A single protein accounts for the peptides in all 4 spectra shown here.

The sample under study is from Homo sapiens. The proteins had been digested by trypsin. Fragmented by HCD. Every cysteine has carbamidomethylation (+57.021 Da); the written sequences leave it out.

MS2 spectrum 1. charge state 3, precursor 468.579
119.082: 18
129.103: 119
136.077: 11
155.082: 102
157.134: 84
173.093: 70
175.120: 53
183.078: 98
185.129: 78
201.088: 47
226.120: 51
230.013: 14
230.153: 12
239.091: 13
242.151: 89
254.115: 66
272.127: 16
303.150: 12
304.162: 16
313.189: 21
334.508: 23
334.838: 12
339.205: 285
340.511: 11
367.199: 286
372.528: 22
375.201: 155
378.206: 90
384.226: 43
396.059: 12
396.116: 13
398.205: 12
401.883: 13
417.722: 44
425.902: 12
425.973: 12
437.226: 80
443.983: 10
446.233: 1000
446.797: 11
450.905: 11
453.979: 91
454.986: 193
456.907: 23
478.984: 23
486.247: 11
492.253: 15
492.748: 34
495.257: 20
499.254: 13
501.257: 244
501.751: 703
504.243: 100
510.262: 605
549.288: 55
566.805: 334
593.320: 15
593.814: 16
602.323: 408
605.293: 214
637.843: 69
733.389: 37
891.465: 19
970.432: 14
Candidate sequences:
  EAALQGTKTEAER - 0.99
Labelled peaks:
119.082: 18 [unknown]
129.103: 119 [unknown]
136.077: 11 [unknown]
155.082: 102 [unknown]
157.134: 84 [int AL-CO]
173.093: 70 [a2]
175.120: 53 [y1]
183.078: 98 [b2-H2O]
185.129: 78 [int AL]
201.088: 47 [b2]
226.120: 51 [unknown]
230.013: 14 [unknown]
230.153: 12 [int TK]
239.091: 13 [unknown]
242.151: 89 [int LQ]
254.115: 66 [b3-H2O]
272.127: 16 [b3]
303.150: 12 [y5++]
304.162: 16 [y2]
313.189: 21 [int ALQ]
334.508: 23 [unknown]
334.838: 12 [unknown]
339.205: 285 [unknown]
340.511: 11 [unknown]
367.199: 286 [y6++]
372.528: 22 [unknown]
375.201: 155 [y3]
378.206: 90 [y10+++]
384.226: 43 [int AALQ]
396.059: 12 [unknown]
396.116: 13 [unknown]
398.205: 12 [unknown]
401.883: 13 [y11+++]
417.722: 44 [y7++]
425.902: 12 [unknown]
425.973: 12 [unknown]
437.226: 80 [y8-H2O++]
443.983: 10 [unknown]
446.233: 1000 [y8++]
446.797: 11 [unknown]
450.905: 11 [unknown]
453.979: 91 [unknown]
454.986: 193 [unknown]
456.907: 23 [unknown]
478.984: 23 [unknown]
486.247: 11 [unknown]
492.253: 15 [unknown]
492.748: 34 [unknown]
495.257: 20 [b5-H2O]
499.254: 13 [unknown]
501.257: 244 [y9-H2O++]
501.751: 703 [y9-NH3++]
504.243: 100 [y4]
510.262: 605 [y9++]
549.288: 55 [unknown]
566.805: 334 [y10++]
593.320: 15 [y11-H2O++]
593.814: 16 [y11-NH3++]
602.323: 408 [y11++]
605.293: 214 [y5]
637.843: 69 [y12++]
733.389: 37 [y6]
891.465: 19 [y8]
970.432: 14 [unknown]

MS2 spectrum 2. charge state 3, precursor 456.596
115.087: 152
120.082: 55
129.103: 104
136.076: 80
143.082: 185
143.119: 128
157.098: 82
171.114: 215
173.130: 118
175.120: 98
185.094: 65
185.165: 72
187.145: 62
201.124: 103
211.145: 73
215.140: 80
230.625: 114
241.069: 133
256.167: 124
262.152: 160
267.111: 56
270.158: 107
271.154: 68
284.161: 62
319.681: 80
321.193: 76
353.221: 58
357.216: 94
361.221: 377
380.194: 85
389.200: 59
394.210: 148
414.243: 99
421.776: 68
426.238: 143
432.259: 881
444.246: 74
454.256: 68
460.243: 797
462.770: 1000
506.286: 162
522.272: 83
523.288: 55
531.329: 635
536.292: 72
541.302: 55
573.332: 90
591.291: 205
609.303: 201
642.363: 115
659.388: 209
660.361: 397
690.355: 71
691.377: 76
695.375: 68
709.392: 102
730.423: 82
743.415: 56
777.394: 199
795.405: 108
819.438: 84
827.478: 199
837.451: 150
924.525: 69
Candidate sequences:
  AALTSPPAQVAVSR - 0.99
Labelled peaks:
115.087: 152 [a2]
120.082: 55 [unknown]
129.103: 104 [unknown]
136.076: 80 [unknown]
143.082: 185 [b2]
143.119: 128 [int VA-CO]
157.098: 82 [int SP-CO]
171.114: 215 [int VA]
173.130: 118 [unknown]
175.120: 98 [y1]
185.094: 65 [int SP]
185.165: 72 [unknown]
187.145: 62 [int LT-CO]
201.124: 103 [unknown]
211.145: 73 [unknown]
215.140: 80 [int LT]
230.625: 114 [unknown]
241.069: 133 [unknown]
256.167: 124 [b3]
262.152: 160 [y2]
267.111: 56 [unknown]
270.158: 107 [unknown]
271.154: 68 [unknown]
284.161: 62 [unknown]
319.681: 80 [unknown]
321.193: 76 [y6-H2O++]
353.221: 58 [unknown]
357.216: 94 [b4]
361.221: 377 [y3]
380.194: 85 [unknown]
389.200: 59 [unknown]
394.210: 148 [int PPAQ]
414.243: 99 [y8++]
421.776: 68 [unknown]
426.238: 143 [b5-H2O]
432.259: 881 [y4]
444.246: 74 [b5]
454.256: 68 [y9-NH3++]
460.243: 797 [unknown]
462.770: 1000 [y9++]
506.286: 162 [y10++]
522.272: 83 [unknown]
523.288: 55 [b6-H2O]
531.329: 635 [y5]
536.292: 72 [unknown]
541.302: 55 [b6]
573.332: 90 [unknown]
591.291: 205 [unknown]
609.303: 201 [unknown]
642.363: 115 [y6-NH3]
659.388: 209 [y6]
660.361: 397 [unknown]
690.355: 71 [unknown]
691.377: 76 [b8-H2O]
695.375: 68 [unknown]
709.392: 102 [b8]
730.423: 82 [y7]
743.415: 56 [unknown]
777.394: 199 [unknown]
795.405: 108 [unknown]
819.438: 84 [b9-H2O]
827.478: 199 [y8]
837.451: 150 [b9]
924.525: 69 [y9]

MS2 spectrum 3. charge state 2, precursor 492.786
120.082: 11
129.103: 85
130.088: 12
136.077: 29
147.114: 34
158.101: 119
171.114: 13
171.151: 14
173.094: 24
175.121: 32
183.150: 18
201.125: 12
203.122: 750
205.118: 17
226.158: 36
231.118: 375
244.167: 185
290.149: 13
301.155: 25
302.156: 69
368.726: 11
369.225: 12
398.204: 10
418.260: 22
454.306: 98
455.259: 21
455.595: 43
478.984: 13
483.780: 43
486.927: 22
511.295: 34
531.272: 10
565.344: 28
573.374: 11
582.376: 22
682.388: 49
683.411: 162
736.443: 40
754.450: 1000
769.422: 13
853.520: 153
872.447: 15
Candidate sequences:
  MVATQPIPK - 0.99
Labelled peaks:
120.082: 11 [unknown]
129.103: 85 [y1-H2O]
130.088: 12 [y1-NH3]
136.077: 29 [unknown]
147.114: 34 [y1]
158.101: 119 [unknown]
171.114: 13 [int VA]
171.151: 14 [unknown]
173.094: 24 [int AT]
175.121: 32 [unknown]
183.150: 18 [unknown]
201.125: 12 [unknown]
203.122: 750 [a2]
205.118: 17 [unknown]
226.158: 36 [y2-H2O]
231.118: 375 [b2]
244.167: 185 [y2]
290.149: 13 [unknown]
301.155: 25 [int ATQ]
302.156: 69 [b3]
368.726: 11 [y7-H2O++]
369.225: 12 [unknown]
398.204: 10 [int ATQP]
418.260: 22 [y8-H2O++]
454.306: 98 [y4]
455.259: 21 [unknown]
455.595: 43 [unknown]
478.984: 13 [unknown]
483.780: 43 [precursor-H2O++]
486.927: 22 [unknown]
511.295: 34 [unknown]
531.272: 10 [unknown]
565.344: 28 [y5-NH3]
573.374: 11 [unknown]
582.376: 22 [unknown]
682.388: 49 [unknown]
683.411: 162 [y6]
736.443: 40 [y7-H2O]
754.450: 1000 [y7]
769.422: 13 [unknown]
853.520: 153 [y8]
872.447: 15 [unknown]

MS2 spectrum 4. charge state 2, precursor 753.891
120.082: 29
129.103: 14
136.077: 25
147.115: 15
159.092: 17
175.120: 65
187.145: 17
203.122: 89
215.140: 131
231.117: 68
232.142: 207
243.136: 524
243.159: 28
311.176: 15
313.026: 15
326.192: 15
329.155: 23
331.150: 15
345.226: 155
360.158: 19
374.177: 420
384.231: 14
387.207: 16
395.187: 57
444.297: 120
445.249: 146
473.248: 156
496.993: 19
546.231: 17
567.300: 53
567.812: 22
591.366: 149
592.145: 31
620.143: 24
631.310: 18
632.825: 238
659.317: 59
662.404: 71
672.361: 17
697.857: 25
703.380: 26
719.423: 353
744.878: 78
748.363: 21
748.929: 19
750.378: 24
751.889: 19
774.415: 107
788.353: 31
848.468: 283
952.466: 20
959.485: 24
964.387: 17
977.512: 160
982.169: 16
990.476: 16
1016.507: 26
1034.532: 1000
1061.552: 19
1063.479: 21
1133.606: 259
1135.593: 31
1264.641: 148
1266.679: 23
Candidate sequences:
  LEMVGEEGAFVIGR - 0.99
Labelled peaks:
120.082: 29 [immonium F]
129.103: 14 [unknown]
136.077: 25 [unknown]
147.115: 15 [unknown]
159.092: 17 [unknown]
175.120: 65 [y1]
187.145: 17 [unknown]
203.122: 89 [int MV-CO]
215.140: 131 [a2]
231.117: 68 [int MV]
232.142: 207 [y2]
243.136: 524 [b2]
243.159: 28 [unknown]
311.176: 15 [unknown]
313.026: 15 [unknown]
326.192: 15 [unknown]
329.155: 23 [unknown]
331.150: 15 [unknown]
345.226: 155 [y3]
360.158: 19 [unknown]
374.177: 420 [b3]
384.231: 14 [unknown]
387.207: 16 [unknown]
395.187: 57 [unknown]
444.297: 120 [y4]
445.249: 146 [a4]
473.248: 156 [b4]
496.993: 19 [unknown]
546.231: 17 [unknown]
567.300: 53 [y11++]
567.812: 22 [unknown]
591.366: 149 [y5]
592.145: 31 [unknown]
620.143: 24 [unknown]
631.310: 18 [unknown]
632.825: 238 [y12++]
659.317: 59 [b6]
662.404: 71 [y6]
672.361: 17 [unknown]
697.857: 25 [unknown]
703.380: 26 [unknown]
719.423: 353 [y7]
744.878: 78 [precursor-H2O++]
748.363: 21 [unknown]
748.929: 19 [unknown]
750.378: 24 [unknown]
751.889: 19 [unknown]
774.415: 107 [unknown]
788.353: 31 [b7]
848.468: 283 [y8]
952.466: 20 [unknown]
959.485: 24 [unknown]
964.387: 17 [unknown]
977.512: 160 [y9]
982.169: 16 [unknown]
990.476: 16 [unknown]
1016.507: 26 [unknown]
1034.532: 1000 [y10]
1061.552: 19 [unknown]
1063.479: 21 [b10]
1133.606: 259 [y11]
1135.593: 31 [unknown]
1264.641: 148 [y12]
1266.679: 23 [unknown]

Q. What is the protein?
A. N-lysine methyltransferase SETD6 (SETD6, Q8TBK2).

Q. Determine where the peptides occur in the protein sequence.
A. AALTSPPAQVAVSR (55-68), MVATQPIPK (269-277), EAALQGTKTEAER (320-332), LEMVGEEGAFVIGR (345-358).

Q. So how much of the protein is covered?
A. The protein has 473 residues and they cover 50 of them (11%).